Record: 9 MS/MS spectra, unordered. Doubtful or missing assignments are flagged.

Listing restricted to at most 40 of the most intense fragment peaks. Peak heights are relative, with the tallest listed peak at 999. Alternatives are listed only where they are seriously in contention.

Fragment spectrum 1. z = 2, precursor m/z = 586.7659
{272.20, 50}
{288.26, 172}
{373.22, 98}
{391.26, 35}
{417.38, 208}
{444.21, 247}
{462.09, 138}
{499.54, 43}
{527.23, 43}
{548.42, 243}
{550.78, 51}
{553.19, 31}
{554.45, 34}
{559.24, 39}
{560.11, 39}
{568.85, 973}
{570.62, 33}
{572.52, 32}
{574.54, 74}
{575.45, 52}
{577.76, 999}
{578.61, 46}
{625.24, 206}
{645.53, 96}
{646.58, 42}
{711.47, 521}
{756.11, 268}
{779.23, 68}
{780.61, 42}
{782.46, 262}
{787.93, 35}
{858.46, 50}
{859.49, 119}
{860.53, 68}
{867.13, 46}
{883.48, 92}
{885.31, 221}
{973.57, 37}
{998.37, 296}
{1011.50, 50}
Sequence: [+27.9949]-SSSTAYMELR
P(correct): 0.55
Other possibilities: SSS[+27.9949]TAYMELR, 0.30
Peaks accounted for (top candidate): 272.20 = b3-H2O+; 288.26 = y2+; 373.22 = b4-H2O+; 391.26 = b4+; 417.38 = y3+; 444.21 = b5-H2O+; 462.09 = b5+; 548.42 = y4+; 577.76 = prec-H2O++; 625.24 = b6+; 711.47 = y5+; 756.11 = b7+; 782.46 = y6+; 883.48 = y7+; 885.31 = b8+; 998.37 = b9+

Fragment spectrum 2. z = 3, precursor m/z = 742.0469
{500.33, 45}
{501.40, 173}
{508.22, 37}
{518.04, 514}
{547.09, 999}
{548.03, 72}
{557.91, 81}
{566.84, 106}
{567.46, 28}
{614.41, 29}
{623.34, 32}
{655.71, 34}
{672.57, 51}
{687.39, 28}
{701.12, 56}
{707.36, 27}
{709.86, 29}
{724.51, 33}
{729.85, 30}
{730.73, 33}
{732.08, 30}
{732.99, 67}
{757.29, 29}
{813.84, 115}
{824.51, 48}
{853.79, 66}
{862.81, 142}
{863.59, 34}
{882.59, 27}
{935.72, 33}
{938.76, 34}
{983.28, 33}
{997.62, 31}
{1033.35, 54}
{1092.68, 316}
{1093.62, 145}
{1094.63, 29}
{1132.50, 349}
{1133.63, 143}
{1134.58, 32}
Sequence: RLS[+79.9663]PPGGSGSGVPGGGPLLPTAGR
P(correct): 0.60
Other possibilities: RLSPPGGS[+79.9663]GSGVPGGGPLLPTAGR, 0.15; RLSPPGGSGS[+79.9663]GVPGGGPLLPTAGR, 0.15
Peaks accounted for (top candidate): 501.40 = y5+; 518.04 = b12-H3PO4++; 547.09 = y12++; 557.91 = b12-H2O++; 566.84 = b12++; 614.41 = y6+; 623.34 = b15-H3PO4++; 672.57 = b15++; 813.84 = b19-H3PO4++; 824.51 = y8+; 862.81 = b19++; 938.76 = y10+; 1033.35 = b11+; 1092.68 = y12+; 1093.62 = y12+ 13C; 1132.50 = b12+; 1133.63 = b12+ 13C

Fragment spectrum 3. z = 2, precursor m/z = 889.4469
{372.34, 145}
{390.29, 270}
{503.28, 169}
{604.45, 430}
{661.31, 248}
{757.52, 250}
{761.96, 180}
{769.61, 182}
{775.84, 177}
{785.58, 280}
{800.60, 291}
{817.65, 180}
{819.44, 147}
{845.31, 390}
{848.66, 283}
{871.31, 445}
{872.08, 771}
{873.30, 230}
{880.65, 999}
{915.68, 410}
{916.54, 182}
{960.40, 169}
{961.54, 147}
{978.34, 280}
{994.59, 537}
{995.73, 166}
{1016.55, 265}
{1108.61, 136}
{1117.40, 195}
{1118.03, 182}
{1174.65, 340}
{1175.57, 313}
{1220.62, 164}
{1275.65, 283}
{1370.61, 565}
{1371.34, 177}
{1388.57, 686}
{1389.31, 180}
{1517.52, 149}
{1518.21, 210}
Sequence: [+27.9949]-LVESGFTTDPVTIENK
P(correct): 0.85
Molecular formula: C78H124N18O29 | Organism: Mus musculus | Residues the ladder does not order: L1-V2, E3-F6, P10-V11, E14-K16
Peaks accounted for: 372.34 = y3-H2O+; 390.29 = y3+; 503.28 = y4+; 604.45 = y5+; 661.31 = b6+; 769.61 = y14++; 800.60 = y7+; 880.65 = prec-H2O++; 915.68 = y8+; 916.54 = y8+ 13C; 960.40 = b9-H2O+; 978.34 = b9+; 1016.55 = y9+; 1174.65 = b11+; 1175.57 = b11+ 13C; 1275.65 = b12+; 1388.57 = b13+

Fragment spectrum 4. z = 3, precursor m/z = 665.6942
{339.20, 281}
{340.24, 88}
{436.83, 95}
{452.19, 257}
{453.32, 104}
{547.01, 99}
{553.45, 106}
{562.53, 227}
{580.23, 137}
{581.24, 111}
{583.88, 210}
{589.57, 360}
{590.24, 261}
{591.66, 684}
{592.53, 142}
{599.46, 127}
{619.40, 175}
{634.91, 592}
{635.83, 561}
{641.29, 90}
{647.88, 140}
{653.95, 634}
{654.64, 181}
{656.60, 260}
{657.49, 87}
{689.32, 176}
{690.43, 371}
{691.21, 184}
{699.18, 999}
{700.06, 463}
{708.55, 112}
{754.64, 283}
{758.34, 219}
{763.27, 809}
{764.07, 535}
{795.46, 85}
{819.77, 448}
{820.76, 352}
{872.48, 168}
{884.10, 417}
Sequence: EVQLQQ[+0.9840]SGPELVKPGASVK
P(correct): 0.50
Other possibilities: EVQLQ[+0.9840]QSGPELVKPGASVK, 0.35
Peaks accounted for (top candidate): 339.20 = b3-H2O+; 452.19 = b4-H2O+; 453.32 = b4-H2O+ 13C; 580.23 = b5-H2O+; 591.66 = y12++; 634.91 = y13++; 699.18 = y14++; 763.27 = y15++; 819.77 = y16++; 884.10 = y17++

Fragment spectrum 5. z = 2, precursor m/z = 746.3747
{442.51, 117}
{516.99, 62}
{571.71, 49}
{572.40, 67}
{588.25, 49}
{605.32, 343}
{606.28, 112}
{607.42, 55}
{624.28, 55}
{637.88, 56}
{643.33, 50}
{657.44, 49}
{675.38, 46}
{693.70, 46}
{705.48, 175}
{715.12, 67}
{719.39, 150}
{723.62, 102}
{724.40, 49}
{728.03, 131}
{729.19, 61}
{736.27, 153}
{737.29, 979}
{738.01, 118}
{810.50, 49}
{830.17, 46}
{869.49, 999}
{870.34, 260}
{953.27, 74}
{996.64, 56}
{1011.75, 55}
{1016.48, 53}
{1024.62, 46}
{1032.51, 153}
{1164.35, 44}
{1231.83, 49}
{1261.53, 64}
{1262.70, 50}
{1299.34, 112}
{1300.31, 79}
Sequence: QTTQ[+0.9840]YPEANALVR
P(correct): 0.55
Other possibilities: Q[+0.9840]TTQYPEANALVR, 0.30
Peaks accounted for (top candidate): 516.99 = y9++; 572.40 = y5+; 605.32 = b5-H2O+; 643.33 = y6+; 737.29 = prec-H2O++; 869.49 = y8+; 870.34 = y8+ 13C; 1016.48 = b9-H2O+; 1032.51 = y9+

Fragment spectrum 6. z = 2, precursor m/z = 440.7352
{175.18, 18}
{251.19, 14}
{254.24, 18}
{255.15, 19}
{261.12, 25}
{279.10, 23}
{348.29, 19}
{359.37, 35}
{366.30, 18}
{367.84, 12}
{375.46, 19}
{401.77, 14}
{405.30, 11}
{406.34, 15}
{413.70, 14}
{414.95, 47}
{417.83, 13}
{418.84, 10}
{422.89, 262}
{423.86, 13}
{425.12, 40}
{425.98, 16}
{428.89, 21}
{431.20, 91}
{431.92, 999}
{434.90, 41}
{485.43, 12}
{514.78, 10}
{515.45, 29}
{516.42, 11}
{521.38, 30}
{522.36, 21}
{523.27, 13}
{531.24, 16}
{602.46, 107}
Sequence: [+27.9949]-LHSGVPSR
P(correct): 0.90
Molecular formula: C37H61N13O12 | Residues the ladder does not order: L1-H2, G4-V5, P6-R8
Peaks accounted for: 261.12 = b2-H2O+; 279.10 = b2+; 359.37 = y3+; 431.92 = prec-H2O++; 515.45 = y5+; 516.42 = y5+ 13C; 522.36 = b5+; 602.46 = y6+

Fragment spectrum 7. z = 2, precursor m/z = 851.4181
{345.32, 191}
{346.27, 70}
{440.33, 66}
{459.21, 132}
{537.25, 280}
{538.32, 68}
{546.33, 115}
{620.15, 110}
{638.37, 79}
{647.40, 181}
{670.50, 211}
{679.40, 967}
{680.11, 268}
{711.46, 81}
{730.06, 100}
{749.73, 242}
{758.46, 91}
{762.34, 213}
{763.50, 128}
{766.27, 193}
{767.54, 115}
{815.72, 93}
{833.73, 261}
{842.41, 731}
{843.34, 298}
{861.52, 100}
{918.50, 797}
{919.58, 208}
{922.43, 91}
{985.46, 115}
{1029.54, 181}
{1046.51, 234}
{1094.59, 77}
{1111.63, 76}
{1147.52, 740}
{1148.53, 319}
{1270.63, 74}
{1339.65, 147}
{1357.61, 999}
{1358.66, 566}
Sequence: AN[+0.9840]GTPITQGVDTSNPTK
P(correct): 0.95
Molecular formula: C70H116N20O29 | Residues the ladder does not order: A1-N2, P5-I6, N14-K17
Peaks accounted for: 345.32 = y3+ or b4+; 459.21 = y4+; 537.25 = b6-H2O+; 546.33 = y5+; 638.37 = b7-H2O+; 647.40 = y6+; 670.50 = y13-H2O++; 679.40 = y13++; 730.06 = y14++; 758.46 = y15++; 762.34 = y7+; 763.50 = y7+ 13C; 842.41 = prec-H2O++; 861.52 = y8+; 918.50 = y9+; 919.58 = y9+ 13C; 922.43 = b10-H2O+; 1029.54 = y10-NH3+; 1046.51 = y10+; 1147.52 = y11+; 1148.53 = y11+ 13C; 1339.65 = b14-H2O+ or y13-H2O+; 1357.61 = y13+ or b14+

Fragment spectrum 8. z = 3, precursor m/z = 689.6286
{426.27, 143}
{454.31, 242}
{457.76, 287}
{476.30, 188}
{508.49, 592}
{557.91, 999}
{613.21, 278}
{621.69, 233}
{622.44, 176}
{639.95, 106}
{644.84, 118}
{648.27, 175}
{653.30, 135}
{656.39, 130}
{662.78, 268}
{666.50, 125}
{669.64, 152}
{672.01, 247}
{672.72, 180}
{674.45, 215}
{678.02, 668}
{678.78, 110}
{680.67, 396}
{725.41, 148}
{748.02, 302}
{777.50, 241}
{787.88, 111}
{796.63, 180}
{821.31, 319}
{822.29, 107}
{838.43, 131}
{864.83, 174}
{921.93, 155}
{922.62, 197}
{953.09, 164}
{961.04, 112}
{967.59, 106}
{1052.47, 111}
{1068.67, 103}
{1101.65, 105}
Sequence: SHNSFTC[+47.9847]QVTHEGDTVEK
P(correct): 0.85
Molecular formula: C83H127N25O35S | Residues the ladder does not order: S1-H2, G13-D14, T15-E17
Peaks accounted for: 426.27 = b4+; 457.76 = y8++; 476.30 = y4+; 508.49 = y9++; 557.91 = y10++; 621.69 = y11++; 648.27 = y6+; 656.39 = b6-H2O+; 674.45 = b6+; 748.02 = y13++; 777.50 = y7+; 796.63 = b14++; 821.31 = y14++; 864.83 = y15++; 921.93 = y16++; 961.04 = b17++; 1052.47 = b9+

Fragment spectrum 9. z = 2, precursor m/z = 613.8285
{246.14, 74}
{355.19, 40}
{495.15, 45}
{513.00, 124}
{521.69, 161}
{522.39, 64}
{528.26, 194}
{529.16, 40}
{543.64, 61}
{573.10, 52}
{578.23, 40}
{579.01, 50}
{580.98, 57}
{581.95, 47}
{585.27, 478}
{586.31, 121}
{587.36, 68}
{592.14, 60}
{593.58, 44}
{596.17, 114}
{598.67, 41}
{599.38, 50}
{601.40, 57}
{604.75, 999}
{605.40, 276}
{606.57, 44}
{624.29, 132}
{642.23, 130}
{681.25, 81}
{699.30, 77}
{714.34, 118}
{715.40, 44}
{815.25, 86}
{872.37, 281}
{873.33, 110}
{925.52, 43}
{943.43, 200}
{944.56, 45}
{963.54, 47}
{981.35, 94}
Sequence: IAVAGTEGPGQAR
P(correct): 0.99
Molecular formula: C51H87N17O18 | Organism: Rattus norvegicus | Cleavage: one end was not made by the enzyme | Residues the ladder does not order: I1-A2, P9-Q11, A12-R13
Peaks accounted for: 246.14 = y2+; 355.19 = b4+; 495.15 = b6-H2O+; 521.69 = y11++; 528.26 = y5+; 529.16 = y5+ 13C; 585.27 = y6+; 586.31 = y6+ 13C; 604.75 = prec-H2O++; 624.29 = b7-H2O+; 642.23 = b7+; 681.25 = b8-H2O+; 699.30 = b8+; 714.34 = y7+; 715.40 = y7+ 13C; 815.25 = y8+; 872.37 = y9+; 873.33 = y9+ 13C; 925.52 = y10-H2O+; 943.43 = y10+; 944.56 = y10+ 13C; 963.54 = b11-H2O+; 981.35 = b11+

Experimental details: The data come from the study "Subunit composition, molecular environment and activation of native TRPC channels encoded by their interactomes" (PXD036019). Organisms in this study: Mus musculus and Rattus norvegicus. Protease: trypsin. Low-resolution MS/MS; allow 0.5 m/z on fragment masses.